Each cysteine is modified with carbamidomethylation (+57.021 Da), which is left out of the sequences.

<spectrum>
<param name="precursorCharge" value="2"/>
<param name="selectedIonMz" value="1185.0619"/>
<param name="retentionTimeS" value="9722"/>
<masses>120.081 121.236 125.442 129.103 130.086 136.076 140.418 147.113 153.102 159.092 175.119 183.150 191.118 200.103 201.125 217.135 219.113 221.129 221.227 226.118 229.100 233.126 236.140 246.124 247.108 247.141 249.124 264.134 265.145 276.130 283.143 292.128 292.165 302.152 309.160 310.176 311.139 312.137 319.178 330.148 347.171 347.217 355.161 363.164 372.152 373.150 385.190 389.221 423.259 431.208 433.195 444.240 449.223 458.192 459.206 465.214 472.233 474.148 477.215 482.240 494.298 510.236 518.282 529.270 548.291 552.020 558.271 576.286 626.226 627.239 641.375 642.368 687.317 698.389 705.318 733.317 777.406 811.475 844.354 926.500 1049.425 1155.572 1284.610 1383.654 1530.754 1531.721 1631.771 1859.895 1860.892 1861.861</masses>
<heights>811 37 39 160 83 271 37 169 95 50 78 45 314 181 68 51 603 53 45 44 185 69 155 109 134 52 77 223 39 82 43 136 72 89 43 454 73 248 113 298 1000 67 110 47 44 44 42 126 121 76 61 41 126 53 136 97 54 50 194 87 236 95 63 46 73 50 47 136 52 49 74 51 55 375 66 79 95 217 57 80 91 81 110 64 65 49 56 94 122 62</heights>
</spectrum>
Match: FAQYPMTFVENDDIGFAIYK - almost certain, 99%
Modified residues: none | Theoretical neutral mass: 2368.1086 Da | Matched intensity: 66% | Bond coverage: 13 of 19 | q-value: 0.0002 | From protein: 2',3'-cyclic-nucleotide 2'-phosphodiesterase/3'-nucleotidase (cpdB, B4F2Y1) | Species: Proteus mirabilis | Observed mass: 2368.109 Da | Order taken from the database: F1-A2, P5-T7, F8-V9, N11-D12, G15-F16
Assignments: 147.11 y1 | 310.18 y2 | 423.26 y3 | 494.30 y4 | 698.39 y6 | 811.48 y7 | 926.50 y8 | 1155.57 y10 | 1284.61 y11 | 1530.75 y13 | 1859.90 y16 | 219.11 b2 | 347.17 b3 | 510.24 b4 | 129.10 y1-H2O | 130.09 y1-NH3 | 292.17 y2-H2O | 330.15 b3-NH3 | 191.12 a2 | 319.18 a3 | 482.24 a4 | 200.10 internal-AQ | 221.13 internal-TF-CO | 229.10 internal-PM | 249.12 internal-TF | 264.13 internal-QY-CO | 292.13 internal-QY | 363.16 internal-AQY | 389.22 internal-IGFA | 458.19 internal-VEND | 474.15 internal-ENDD | 477.22 internal-PMTF | 576.29 internal-PMTFV | 120.08 immonium F | 136.08 immonium Y | 1860.89 y16 13C

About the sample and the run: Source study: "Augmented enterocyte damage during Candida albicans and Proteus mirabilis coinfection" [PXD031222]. The study covers Candida albicans and Proteus mirabilis HI4320. Recorded for this sample: strain: HI4320; medium: KBM cell culture medium; treatment: none (unconditioned medium); time: 5 h. The peptides come from proteins digested with trypsin. The mass spectrometer used for acquisition was Q Exactive HF.